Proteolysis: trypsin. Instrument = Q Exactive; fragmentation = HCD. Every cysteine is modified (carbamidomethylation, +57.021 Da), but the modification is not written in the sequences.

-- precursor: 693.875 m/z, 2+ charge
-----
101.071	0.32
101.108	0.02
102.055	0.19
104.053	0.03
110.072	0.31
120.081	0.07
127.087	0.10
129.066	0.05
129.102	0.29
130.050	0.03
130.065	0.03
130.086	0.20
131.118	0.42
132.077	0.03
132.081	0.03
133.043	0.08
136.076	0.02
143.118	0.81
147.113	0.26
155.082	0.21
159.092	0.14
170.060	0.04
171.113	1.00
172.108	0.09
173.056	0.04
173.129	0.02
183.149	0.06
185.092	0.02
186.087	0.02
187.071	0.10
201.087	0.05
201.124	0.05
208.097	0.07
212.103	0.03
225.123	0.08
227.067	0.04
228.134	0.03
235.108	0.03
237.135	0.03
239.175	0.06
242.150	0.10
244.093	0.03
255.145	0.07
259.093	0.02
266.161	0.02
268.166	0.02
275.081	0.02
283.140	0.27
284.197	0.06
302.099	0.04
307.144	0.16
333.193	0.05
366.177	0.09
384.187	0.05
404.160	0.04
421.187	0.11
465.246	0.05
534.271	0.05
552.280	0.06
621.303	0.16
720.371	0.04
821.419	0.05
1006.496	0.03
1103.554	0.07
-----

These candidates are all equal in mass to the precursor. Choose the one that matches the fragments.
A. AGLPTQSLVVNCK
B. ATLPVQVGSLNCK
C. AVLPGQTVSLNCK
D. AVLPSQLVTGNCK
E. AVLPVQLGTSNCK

C

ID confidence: near certain
Annotated peaks: 101.071 = immonium Q; 101.108 = immonium K; 127.087 = internal PG-CO; 129.102 = y1-H2O; 130.086 = y1-NH3; 133.043 = immonium C(cam); 143.118 = a2; 147.113 = y1; 155.082 = internal PG; 171.113 = b2; 173.129 = internal TV-CO; 186.087 = internal GQ; 201.124 = internal TV; 228.134 = internal LN; 268.166 = internal LPG; 275.081 = internal NC; 283.140 = internal PGQ; 284.197 = b3; 307.144 = y2; 384.187 = internal PGQT; 404.160 = y3-NH3; 421.187 = y3; 534.271 = y4; 552.280 = y10++; 621.303 = y5; 720.371 = y6; 821.419 = y7; 1006.496 = y9; 1103.554 = y10